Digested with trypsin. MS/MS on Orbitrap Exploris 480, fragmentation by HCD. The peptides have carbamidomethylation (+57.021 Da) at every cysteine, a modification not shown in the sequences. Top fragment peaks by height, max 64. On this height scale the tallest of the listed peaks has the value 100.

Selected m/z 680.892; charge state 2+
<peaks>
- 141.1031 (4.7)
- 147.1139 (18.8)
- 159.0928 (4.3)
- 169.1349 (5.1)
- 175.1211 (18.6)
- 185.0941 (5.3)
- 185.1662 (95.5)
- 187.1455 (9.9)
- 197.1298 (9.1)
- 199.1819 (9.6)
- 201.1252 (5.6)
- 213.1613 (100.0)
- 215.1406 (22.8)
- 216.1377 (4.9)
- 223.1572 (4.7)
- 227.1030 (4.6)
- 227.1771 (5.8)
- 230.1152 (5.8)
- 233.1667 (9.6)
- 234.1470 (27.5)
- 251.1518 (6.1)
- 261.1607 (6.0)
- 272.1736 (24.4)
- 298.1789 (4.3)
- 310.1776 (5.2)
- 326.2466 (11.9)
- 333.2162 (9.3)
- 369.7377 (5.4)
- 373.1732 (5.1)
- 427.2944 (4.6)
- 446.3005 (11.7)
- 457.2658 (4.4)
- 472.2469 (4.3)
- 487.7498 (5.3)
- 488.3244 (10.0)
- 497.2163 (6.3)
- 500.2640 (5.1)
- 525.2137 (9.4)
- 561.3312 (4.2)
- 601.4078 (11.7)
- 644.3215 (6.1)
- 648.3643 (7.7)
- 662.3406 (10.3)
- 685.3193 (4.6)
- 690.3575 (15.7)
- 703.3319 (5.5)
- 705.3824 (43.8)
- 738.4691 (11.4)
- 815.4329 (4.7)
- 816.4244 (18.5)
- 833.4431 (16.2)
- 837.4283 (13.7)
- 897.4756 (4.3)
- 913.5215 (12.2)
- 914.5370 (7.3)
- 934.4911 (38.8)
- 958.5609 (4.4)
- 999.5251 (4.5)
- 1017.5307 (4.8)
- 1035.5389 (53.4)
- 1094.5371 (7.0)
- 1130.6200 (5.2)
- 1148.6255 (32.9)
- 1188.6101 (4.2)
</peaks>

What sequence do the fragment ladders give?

The precursor ion (m/z 680.892, charge 2+) has a neutral mass of 1359.769 Da.

y series (read from the C-terminus; start 19.018, water plus a proton):
y1 147.1139: +128.0961 = K
y2 234.1470: +87.0331 = S
y3 333.2162: +99.0692 = V
y4 446.3005: +113.0843 = L/I
y5 561.3312: +115.0307 = D
y6 648.3643: +87.0331 = S
y7 705.3824: +57.0181 = G
y8 833.4431: +128.0607 = Q
y9 934.4911: +101.0480 = T
y10 1035.5389: +101.0478 = T
y11 1148.6255: +113.0866 = L/I
From the last y ion to the intact peptide (MH+): 212.15 = tentatively L/I + V, order unknown

b-ion ladder, read starting at the N-terminus, from a single proton (1.007):
b2 213.1613: +212.1540 = tentatively L/I + V, order unknown
b3 326.2466: +113.0853 = L/I
b4 427.2944: +101.0478 = T

Putting the steps together: [212.1540]LTTQGSDLVSK. This is not a full sequence. I and L are not distinguished.

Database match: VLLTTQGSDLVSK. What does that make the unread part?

- VL: calculated 212.152, observed 212.1540
Whole peptide: calculated 1359.761 Da, measured 1359.769.

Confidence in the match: confident, 99%
Ions assigned:
147.1139 → y1
185.1662 → a2
187.1455 → int. LT-CO
197.1298 → int. LT-H2O
199.1819 → int. LL-CO
213.1613 → b2
215.1406 → int. LT
216.1377 → y2-H2O
227.1771 → int. LL
230.1152 → int. TQ
234.1470 → y2
326.2466 → b3
333.2162 → y3
373.1732 → int. GSDL
427.2944 → b4
446.3005 → y4
561.3312 → y5
648.3643 → y6
705.3824 → y7
815.4329 → y8-H2O
833.4431 → y8
897.4756 → b9-H2O
934.4911 → y9
1017.5307 → y10-H2O
1035.5389 → y10
1130.6200 → y11-H2O
1148.6255 → y11